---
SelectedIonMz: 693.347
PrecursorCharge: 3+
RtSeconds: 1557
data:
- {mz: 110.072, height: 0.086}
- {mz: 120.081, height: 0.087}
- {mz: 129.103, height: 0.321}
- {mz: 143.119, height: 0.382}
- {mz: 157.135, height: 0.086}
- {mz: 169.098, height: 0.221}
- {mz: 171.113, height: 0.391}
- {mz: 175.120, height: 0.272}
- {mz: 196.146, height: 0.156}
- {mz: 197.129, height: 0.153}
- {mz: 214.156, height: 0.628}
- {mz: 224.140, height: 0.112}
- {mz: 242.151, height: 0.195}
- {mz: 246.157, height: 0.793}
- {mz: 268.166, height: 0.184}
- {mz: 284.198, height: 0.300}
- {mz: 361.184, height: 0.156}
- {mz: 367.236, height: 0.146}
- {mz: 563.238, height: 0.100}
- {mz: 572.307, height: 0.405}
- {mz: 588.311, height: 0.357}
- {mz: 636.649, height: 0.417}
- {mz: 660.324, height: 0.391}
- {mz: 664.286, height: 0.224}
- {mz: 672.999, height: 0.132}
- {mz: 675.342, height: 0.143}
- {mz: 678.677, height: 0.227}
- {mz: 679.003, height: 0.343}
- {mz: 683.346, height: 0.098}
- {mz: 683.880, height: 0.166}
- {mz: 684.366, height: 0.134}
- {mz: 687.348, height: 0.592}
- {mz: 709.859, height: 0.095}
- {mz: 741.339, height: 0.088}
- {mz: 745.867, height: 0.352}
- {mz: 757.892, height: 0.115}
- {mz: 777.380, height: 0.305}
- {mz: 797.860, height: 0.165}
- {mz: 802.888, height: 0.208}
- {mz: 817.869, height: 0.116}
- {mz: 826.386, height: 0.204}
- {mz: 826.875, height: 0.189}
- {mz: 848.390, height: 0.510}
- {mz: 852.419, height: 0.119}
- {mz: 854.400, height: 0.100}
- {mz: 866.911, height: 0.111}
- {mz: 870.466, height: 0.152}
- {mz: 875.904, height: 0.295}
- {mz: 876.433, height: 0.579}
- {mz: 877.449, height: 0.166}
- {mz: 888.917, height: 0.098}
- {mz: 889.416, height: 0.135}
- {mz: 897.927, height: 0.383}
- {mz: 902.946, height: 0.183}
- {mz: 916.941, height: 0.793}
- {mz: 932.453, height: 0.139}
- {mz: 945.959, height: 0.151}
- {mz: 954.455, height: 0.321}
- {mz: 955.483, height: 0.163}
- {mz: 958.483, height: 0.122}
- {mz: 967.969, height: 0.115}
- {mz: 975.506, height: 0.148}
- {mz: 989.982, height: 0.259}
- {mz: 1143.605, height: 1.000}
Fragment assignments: 246.157 -> y(2), 687.348 -> prec-H2O+++, 848.390 -> y(17)++, 636.649 -> y(19)+++, 171.113 -> b(2), 660.324 -> y(20)+++, 897.927 -> y(18)++, 143.119 -> a(2), 588.311 -> y(5), 954.455 -> y(19)++, 284.198 -> b(3), 175.120 -> y(1), 989.982 -> y(20)++, 268.166 -> int PGI, 797.860 -> y(16)++, 945.959 -> y(19)-NH3++, 367.236 -> int PGIV, 889.416 -> y(18)-NH3++, 888.917 -> y(18)-H2O++
Best hit: VAIVTNSGGPGIVATDNVEAR, carrying a calcium ion in place of two protons (+37.947 Da) at an undetermined site
Certainty: 0.40
Competing matches: nothing close
Precursor neutral mass: 2077.019 Da

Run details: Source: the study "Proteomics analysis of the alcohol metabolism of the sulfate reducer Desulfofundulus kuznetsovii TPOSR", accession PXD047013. Taxonomy: Desulfofundulus sp. TPOSR. The sample: strain: TPOSR (DSM 110707); genome: GCF_011393055.1; material: cells; treatment: lactate (20 mM) as electron donor; time: mid-exponential phase. Proteolytic enzyme: trypsin. MS instrument: Orbitrap Exploris 480 | fragmentation: HCD.